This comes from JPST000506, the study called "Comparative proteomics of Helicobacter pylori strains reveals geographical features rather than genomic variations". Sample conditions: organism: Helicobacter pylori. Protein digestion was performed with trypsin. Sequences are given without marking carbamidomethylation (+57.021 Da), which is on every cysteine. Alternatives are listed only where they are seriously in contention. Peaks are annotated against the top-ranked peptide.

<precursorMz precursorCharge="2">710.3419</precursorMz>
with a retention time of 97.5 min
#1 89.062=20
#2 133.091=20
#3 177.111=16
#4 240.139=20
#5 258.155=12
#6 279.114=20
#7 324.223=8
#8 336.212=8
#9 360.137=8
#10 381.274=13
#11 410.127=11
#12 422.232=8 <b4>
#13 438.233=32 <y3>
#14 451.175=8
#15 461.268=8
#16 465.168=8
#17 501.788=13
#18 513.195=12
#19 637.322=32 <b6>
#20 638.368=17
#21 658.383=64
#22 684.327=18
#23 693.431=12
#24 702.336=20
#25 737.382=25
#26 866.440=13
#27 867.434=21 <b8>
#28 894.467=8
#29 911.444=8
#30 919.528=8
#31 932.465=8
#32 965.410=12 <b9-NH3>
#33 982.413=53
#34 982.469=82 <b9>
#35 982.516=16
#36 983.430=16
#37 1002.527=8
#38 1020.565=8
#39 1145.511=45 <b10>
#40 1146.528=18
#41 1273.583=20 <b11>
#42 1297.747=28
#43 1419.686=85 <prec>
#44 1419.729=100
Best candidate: RHGATNVMDYQK
Estimated probability: 0.99
Modified residues: none
Chemical formula: C59H94N20O19S
Monoisotopic mass: 1418.6725 Da
Mass error: -2.3 ppm
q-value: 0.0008
Source protein: Glutamate--tRNA ligase (gltX, A0AAD1DCI7)
Taxon: Helicobacter pylori
Observed mass: 1418.669 Da
Order not shown by the fragments: R1-A4, T5-N6, V7-M8